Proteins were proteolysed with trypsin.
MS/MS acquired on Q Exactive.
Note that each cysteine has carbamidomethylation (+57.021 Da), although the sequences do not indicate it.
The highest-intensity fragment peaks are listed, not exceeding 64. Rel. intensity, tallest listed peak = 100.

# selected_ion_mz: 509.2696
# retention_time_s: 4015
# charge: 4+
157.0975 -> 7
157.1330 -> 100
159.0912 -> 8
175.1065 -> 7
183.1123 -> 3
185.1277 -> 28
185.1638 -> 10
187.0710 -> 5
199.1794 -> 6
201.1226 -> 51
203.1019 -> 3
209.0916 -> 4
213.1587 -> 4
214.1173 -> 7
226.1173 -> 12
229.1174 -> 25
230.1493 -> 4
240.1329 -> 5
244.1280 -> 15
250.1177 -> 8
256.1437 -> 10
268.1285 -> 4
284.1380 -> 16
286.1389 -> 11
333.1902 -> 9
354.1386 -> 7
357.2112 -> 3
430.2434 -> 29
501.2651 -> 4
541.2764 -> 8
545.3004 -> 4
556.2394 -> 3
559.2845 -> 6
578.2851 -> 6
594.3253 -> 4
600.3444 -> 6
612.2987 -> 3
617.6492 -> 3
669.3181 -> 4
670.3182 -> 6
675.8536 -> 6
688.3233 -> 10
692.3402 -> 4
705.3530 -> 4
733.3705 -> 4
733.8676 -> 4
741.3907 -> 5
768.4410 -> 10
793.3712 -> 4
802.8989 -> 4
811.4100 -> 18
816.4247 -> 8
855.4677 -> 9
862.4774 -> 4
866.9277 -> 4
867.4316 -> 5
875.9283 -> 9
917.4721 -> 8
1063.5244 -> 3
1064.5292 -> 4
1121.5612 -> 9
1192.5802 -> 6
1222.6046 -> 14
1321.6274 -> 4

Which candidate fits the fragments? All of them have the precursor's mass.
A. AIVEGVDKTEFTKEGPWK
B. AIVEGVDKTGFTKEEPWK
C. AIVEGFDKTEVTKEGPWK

B; AIVEGVDKTGFTKEEPWK. Matching b and y ions: 11 for A, 16 for B and 7 for C.

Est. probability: 99%
What each peak is:
| m/z | ion |
|---|---|
| 157.0975 | internal GV |
| 157.1330 | a2+ |
| 159.0912 | imm(W) |
| 185.1277 | b2+ |
| 185.1638 | internal IV-CO |
| 187.0710 | internal EG |
| 201.1226 | internal VE-CO |
| 213.1587 | internal IV |
| 229.1174 | internal VE |
| 230.1493 | internal KT |
| 244.1280 | internal DK |
| 256.1437 | internal PW-CO |
| 268.1285 | internal VEG-H2O |
| 284.1380 | internal PW |
| 286.1389 | internal VEG |
| 333.1902 | y2+ |
| 430.2434 | y3+ |
| 541.2764 | y14+++ |
| 559.2845 | y4+ |
| 670.3182 | y5-H2O+ |
| 675.8536 | y11++ |
| 688.3233 | y5+ |
| 733.3705 | y12++ |
| 733.8676 | y12++ isotope |
| 802.8989 | b15++ |
| 811.4100 | y14++ |
| 816.4247 | y6+ |
| 866.9277 | y15-H2O++ |
| 867.4316 | y15-NH3++ |
| 875.9283 | y15++ |
| 917.4721 | y7+ |
| 1064.5292 | y8+ |
| 1121.5612 | y9+ |
| 1222.6046 | y10+ |